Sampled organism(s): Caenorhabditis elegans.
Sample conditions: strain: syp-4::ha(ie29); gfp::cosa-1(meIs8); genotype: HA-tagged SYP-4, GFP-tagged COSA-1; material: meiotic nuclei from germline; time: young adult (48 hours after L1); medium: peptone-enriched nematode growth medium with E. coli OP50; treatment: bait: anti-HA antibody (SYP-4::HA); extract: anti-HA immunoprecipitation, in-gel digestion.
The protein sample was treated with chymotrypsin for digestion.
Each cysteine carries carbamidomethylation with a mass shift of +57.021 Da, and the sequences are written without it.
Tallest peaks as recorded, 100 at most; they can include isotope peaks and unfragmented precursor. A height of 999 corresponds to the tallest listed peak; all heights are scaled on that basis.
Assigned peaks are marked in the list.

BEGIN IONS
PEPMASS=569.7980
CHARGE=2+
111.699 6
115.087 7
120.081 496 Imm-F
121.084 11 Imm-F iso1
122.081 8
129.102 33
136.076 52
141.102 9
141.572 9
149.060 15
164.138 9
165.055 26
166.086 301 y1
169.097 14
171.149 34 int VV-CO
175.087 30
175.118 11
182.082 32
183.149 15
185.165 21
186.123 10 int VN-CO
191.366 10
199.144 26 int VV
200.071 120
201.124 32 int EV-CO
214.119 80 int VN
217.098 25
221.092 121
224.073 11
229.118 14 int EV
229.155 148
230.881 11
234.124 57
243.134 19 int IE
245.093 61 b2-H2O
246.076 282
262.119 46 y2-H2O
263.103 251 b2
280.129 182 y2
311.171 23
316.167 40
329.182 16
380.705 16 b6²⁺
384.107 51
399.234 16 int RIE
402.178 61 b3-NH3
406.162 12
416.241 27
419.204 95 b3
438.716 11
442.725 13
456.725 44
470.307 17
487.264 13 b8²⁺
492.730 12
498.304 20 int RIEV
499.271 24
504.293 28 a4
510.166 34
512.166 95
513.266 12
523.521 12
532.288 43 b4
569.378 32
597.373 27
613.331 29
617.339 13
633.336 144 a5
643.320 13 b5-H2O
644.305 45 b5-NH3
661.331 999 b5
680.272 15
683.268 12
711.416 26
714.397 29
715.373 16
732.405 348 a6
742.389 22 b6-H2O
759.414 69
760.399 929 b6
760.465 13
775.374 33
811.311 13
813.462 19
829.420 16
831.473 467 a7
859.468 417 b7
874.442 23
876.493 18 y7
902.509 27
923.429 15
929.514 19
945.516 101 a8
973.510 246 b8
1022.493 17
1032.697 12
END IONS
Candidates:
#1 FDRIEVVNF: 0.99
PTMs: none
Share of listed intensity explained: 74%
Backbone bonds with an ion: 7 of 8
Protein's organism: Caenorhabditis elegans
Measured neutral mass: 1137.581 Da